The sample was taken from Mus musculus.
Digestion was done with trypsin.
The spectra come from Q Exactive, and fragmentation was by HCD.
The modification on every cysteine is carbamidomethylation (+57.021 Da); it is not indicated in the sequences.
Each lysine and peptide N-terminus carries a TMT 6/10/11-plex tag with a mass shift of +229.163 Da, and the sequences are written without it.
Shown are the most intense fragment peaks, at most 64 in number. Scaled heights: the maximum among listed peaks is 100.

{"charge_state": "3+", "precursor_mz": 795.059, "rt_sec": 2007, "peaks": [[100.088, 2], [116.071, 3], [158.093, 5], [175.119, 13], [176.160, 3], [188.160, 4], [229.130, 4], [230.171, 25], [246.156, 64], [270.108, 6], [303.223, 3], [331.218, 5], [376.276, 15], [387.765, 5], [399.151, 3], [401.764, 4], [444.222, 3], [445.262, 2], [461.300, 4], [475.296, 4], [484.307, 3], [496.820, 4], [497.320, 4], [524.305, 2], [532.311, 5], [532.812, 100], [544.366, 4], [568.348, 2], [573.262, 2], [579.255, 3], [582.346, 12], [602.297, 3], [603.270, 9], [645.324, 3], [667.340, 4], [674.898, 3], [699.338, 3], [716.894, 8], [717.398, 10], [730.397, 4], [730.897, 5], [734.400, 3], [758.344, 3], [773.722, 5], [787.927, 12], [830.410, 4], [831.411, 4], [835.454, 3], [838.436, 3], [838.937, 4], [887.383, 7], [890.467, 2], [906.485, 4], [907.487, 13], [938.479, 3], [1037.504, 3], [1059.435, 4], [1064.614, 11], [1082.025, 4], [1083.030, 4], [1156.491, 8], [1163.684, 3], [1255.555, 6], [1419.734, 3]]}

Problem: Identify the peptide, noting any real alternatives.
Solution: TNKFDVPGDENAEM(+15.99)DAR 0.98

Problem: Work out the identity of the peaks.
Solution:
| m/z | ion |
|---|---|
| 175.119 | y(1) |
| 246.156 | y(2) |
| 331.218 | b(1) |
| 445.262 | b(2) |
| 401.764 | b(3)(2+) |
| 475.296 | b(4)(2+) |
| 1064.614 | b(5) |
| 532.812 | b(5)(2+) |
| 1163.684 | b(6) |
| 582.346 | b(6)(2+) |
| 716.894 | b(9)(2+) |
| 838.436 | b(11)(2+) |
| 938.479 | b(13)(2+) |
| 158.093 | y(1)-NH3 |
| 229.130 | y(2)-NH3 |
| 444.222 | y(4)-CH4SO |
| 573.262 | y(5)-CH4SO |
| 758.344 | y(7)-CH4SO |
| 887.383 | y(8)-CH4SO |
| 1059.435 | y(10)-CH4SO |
| 1156.491 | y(11)-CH4SO |
| 1255.555 | y(12)-CH4SO |
| 303.223 | a(1) |
| 773.722 | precursor-CH4SO(3+) |
| 270.108 | int. PGD |
| 399.151 | int. PGDE |
| 734.400 | int. NKFD |
| 230.171 | intact tag |
| 717.398 | b(9)(2+) iso1 |
| 838.937 | b(11)(2+) iso1 |